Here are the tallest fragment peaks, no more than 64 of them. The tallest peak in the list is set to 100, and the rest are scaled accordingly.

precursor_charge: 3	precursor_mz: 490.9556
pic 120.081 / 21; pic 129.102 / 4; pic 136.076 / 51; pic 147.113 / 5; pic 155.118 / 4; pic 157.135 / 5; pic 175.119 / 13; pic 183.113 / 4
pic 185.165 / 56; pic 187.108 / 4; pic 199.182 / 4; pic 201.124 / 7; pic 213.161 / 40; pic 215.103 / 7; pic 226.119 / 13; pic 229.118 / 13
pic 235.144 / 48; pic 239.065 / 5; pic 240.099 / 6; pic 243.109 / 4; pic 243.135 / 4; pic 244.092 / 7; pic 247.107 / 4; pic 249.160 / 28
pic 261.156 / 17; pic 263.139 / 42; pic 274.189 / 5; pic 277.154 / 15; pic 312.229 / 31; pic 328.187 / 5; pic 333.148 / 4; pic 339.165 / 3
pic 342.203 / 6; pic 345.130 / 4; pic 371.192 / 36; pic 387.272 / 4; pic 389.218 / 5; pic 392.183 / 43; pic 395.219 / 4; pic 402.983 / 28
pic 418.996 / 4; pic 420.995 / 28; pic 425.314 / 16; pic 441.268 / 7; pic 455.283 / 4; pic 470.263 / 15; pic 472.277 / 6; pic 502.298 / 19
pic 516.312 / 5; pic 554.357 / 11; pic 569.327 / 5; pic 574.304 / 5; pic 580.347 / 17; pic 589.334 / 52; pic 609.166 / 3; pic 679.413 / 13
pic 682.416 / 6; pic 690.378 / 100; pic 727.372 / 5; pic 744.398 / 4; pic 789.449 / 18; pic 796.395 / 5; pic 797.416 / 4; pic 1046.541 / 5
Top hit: LVVIEQVTSLQNK [99%]
Modifications: none
Chemical formula: C65H115N17O21
Error: -0.3 ppm
Bonds covered: 11 of 12
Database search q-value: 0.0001
From protein: Protein lava lamp-like (LOC113508037, A0A7E5X0V2)
Position in protein: 2415-2427
Order taken from the database: L1-V2
Fragment annotation:
690.378: y6+
185.165: a2+
589.334: y5+
213.161: b2+
371.192: internal IEQ
312.229: b3+
502.298: y4+
789.449: y7+
261.156: y2+
425.314: b4+
470.263: internal VIEQ
554.357: b5+
441.268: internal VVIE
342.203: internal VIE
682.416: b6+
1046.541: y9+
147.113: y1+
389.218: y3+
129.102: y1-H2O+

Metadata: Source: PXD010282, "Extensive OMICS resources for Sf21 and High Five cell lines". Organisms in this study: Spodoptera frugiperda and Trichoplusia ni. Sample conditions: strain: High Five; material: cells; extract: tryptic peptides, high pH reversed-phase prefractionated; method: MaxQuant Andromeda peak list, HCD FTMS. Digestion enzyme: trypsin. Fragment m/z values are singly charged equivalents where a charge could be assigned, and as recorded otherwise.